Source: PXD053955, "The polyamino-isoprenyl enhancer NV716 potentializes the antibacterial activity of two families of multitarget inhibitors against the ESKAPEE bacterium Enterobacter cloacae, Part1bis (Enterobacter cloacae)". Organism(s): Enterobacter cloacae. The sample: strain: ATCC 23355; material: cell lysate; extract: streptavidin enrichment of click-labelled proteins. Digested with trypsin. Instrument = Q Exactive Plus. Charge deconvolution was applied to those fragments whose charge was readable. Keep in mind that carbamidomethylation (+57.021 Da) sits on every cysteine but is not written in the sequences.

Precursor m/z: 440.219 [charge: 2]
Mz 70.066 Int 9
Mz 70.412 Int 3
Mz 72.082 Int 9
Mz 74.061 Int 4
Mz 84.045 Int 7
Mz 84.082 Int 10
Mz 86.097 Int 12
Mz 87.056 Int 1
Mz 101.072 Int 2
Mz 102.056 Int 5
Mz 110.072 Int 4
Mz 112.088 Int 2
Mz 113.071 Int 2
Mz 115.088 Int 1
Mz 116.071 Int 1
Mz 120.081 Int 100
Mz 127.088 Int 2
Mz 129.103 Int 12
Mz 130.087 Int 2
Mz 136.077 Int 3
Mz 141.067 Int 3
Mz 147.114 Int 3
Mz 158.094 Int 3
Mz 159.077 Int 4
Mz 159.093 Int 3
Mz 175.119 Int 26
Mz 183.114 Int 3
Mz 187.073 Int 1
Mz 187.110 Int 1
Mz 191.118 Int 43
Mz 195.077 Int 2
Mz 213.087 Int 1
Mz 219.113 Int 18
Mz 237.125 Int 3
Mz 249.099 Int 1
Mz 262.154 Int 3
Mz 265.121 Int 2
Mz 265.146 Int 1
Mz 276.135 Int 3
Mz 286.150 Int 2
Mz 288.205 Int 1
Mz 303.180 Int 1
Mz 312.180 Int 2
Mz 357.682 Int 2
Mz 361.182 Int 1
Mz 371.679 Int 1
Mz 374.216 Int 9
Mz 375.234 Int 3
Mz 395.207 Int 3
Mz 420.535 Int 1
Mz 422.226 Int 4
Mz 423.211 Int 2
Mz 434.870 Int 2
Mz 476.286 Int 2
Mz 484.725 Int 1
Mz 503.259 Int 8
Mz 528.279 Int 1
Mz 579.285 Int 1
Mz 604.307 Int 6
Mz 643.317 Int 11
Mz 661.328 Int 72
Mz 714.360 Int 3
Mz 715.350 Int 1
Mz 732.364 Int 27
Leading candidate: FAGTEAQR [secure, 99%]
Modifications: none; Elemental formula: C37H58N12O13; Monoisotopic mass: 878.4246 Da; Intensity explained: 74%; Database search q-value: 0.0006; Measured neutral mass: 878.423 Da; Residues whose order the peaks leave open: none
Marked peaks: 175.12 is y1, 303.18 is y2, 374.22 is y3, 503.26 is y4, 604.31 is y5, 661.33 is y6, 732.36 is y7, 219.11 is b2, 276.14 is b3, 158.09 is y1-NH3, 286.15 is y2-NH3, 643.32 is y6-H2O, 714.36 is y7-H2O, 357.68 is y7-H2O++, 191.12 is a2, 141.07 is int(GT-H2O), 159.08 is int(GT), 74.06 is Imm-T, 84.05 is Imm-E-H2O, 101.07 is Imm-Q, 102.06 is Imm-E, 112.09 is Imm-R-NH3, 120.08 is Imm-F